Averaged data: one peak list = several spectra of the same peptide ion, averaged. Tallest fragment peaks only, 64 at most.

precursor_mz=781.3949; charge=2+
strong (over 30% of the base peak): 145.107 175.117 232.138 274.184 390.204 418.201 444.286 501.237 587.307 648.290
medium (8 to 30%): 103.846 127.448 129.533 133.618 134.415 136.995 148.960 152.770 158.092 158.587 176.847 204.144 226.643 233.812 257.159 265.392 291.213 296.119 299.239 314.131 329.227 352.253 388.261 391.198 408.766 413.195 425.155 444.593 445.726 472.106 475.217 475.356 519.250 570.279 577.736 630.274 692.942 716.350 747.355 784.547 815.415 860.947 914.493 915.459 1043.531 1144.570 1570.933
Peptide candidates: {"(+144.10)-SGETEVVEPSEVR": 0.99}
Modifications: an iTRAQ 4-plex tag on the N-terminus | Molecular formula: C62[13C]3H108N17[15N]O26 | Calculated monoisotopic mass: 1560.7753 Da | Intensity explained: 65% | Species: Arabidopsis thaliana
Interpreted peaks: 145.107 = whole tag, 158.092 = y1-NH3, 175.117 = y1, 204.144 = a1, 232.138 = b1, 257.159 = y2-NH3, 274.184 = y2, 296.119 = int(EPS-H2O), 314.131 = int(EPS), 390.204 = a3, 413.195 = int(VEPS), 418.201 = b3, 501.237 = b4-H2O, 519.250 = b4, 570.279 = y5-NH3, 587.307 = y5, 630.274 = b5-H2O, 648.290 = b5, 716.350 = y6, 747.355 = b6, 815.415 = y7, 1043.531 = y9, 1144.570 = y10

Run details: Organism of origin: Arabidopsis thaliana. Ion dissociation was performed by HCD.